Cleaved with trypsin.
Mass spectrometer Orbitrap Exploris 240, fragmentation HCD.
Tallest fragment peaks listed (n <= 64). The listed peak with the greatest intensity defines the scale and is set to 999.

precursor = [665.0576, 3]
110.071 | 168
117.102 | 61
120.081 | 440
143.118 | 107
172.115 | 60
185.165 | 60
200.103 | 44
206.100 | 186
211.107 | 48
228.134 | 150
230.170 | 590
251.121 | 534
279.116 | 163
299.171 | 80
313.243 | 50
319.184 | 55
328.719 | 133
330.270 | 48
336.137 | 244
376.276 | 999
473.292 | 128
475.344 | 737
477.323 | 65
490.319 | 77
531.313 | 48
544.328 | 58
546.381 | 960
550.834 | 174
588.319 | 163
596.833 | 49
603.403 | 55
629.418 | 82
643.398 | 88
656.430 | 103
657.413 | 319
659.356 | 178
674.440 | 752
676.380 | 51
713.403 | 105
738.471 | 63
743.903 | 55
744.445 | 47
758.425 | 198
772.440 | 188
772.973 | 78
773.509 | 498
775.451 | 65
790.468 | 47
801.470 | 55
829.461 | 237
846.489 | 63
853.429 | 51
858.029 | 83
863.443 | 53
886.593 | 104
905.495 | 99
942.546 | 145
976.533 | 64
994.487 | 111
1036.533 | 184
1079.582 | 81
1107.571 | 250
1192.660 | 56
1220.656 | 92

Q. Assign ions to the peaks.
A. 376.276 (y(1)), 475.344 (y(2)), 546.381 (y(3)), 674.440 (y(4)), 773.509 (y(5)), 886.593 (y(6)), 772.973 (y(10)++), 858.029 (y(12)++), 279.116 (b(2)), 336.137 (b(3)), 1036.533 (b(7)), 1107.571 (b(8)), 1220.656 (b(9)), 656.430 (y(4)-H2O), 657.413 (y(4)-NH3), 251.121 (a(2)), 1079.582 (a(8)), 1192.660 (a(9)), 200.103 (internal-QA), 228.134 (internal-VQ), 299.171 (internal-VQA), 473.292 (internal-DK[TMT6plex]), 544.328 (internal-K[TMT6plex]DA), 588.319 (internal-DK[TMT6plex]D), 643.398 (internal-GIDK[TMT6plex]), 659.356 (internal-DK[TMT6plex]DA), 120.081 (F immonium), 230.170 (intact tag)

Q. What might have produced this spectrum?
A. MFGIDK[TMT6plex]DAIVQAVK[TMT6plex]
Estimated probability: 99%

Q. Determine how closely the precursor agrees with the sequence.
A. The m/z calculates to 665.0567, so the error is +1.3 ppm.

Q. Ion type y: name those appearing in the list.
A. y1, y2, y3, y4, y5, y6, y10 and y12.

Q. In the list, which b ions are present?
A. b2, b3, b7, b8 and b9.